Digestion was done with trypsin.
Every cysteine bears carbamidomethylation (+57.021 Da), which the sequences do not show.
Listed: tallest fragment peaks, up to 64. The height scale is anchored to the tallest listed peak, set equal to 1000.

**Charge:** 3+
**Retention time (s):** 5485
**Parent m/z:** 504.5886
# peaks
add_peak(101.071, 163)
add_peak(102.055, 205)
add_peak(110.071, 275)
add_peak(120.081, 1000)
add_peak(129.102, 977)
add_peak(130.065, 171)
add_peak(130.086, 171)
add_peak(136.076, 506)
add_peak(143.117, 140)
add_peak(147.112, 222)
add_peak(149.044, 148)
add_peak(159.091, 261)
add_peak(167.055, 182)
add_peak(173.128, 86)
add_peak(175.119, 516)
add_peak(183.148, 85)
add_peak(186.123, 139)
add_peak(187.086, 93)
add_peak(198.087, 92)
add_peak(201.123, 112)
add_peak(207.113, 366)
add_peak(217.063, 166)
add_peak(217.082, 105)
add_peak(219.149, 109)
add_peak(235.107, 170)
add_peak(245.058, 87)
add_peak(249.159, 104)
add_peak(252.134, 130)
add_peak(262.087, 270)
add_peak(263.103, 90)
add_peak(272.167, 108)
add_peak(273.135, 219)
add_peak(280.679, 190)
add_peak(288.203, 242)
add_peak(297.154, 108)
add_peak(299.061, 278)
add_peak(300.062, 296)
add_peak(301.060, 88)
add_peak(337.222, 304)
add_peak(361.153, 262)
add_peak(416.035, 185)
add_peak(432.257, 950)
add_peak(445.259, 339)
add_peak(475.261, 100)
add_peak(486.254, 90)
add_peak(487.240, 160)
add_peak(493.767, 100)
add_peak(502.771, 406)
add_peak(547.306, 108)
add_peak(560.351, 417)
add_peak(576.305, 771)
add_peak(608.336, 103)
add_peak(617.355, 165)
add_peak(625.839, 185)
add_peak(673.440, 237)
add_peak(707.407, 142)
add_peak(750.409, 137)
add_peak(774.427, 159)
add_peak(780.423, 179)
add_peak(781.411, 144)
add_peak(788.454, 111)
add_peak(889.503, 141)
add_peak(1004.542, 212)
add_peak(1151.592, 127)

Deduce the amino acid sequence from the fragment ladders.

Precursor m/z 504.5886 at 3+ works out to 1510.744 Da neutral mass.

Starting from water plus a proton (19.018), the y series reads from the C-terminus:
y1 175.119: +156.101 = R
y 432.257: +257.138 = possibly E + K, or R + T
y 560.351: +128.094 = K
y 673.440: +113.089 = L/I
y 788.454: +115.014 = D
y 889.503: +101.049 = T
y 1004.542: +115.039 = D
y 1151.592: +147.050 = F
Last y ion to whole peptide (MH+): 360.16 = an unread stretch

b series, N-terminal end first, starting from the mass of a proton (1.007):
b2 262.087: +261.080 = possibly C(+57.02) + T, or M(+15.99) + N
b3 361.153: +99.066 = V

Result: <261.080>VFDTDLK<257.138>R, incomplete where a mass is shown. L stands for leucine or isoleucine, which have the same mass.

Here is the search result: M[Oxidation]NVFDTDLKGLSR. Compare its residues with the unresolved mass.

Gap 261.080 -> M[Oxidation]N (261.078)
Gap 257.138 -> GLS (257.138)
Whole peptide: calculated 1510.745 Da, measured 1510.744.

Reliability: almost certain, 99%
Explained peaks:
120.081 → imm. F
432.257 → y4
576.305 → y10^2
175.119 → y1
560.351 → y5
502.771 → y9^2
445.259 → y8^2
337.222 → y6^2
262.087 → b2
361.153 → b3
673.440 → y6
1004.542 → y9
280.679 → y5^2
625.839 → y11^2
235.107 → internal FD-CO
889.503 → y8
186.123 → internal KG
1151.592 → y10
201.123 → internal LS
788.454 → y7
297.154 → b3-CH4SO
272.167 → y5-NH3^2
217.082 → internal DT
493.767 → y9-H2O^2
198.087 → b2-CH4SO
263.103 → internal FD
245.058 → b2-NH3
173.128 → internal LS-CO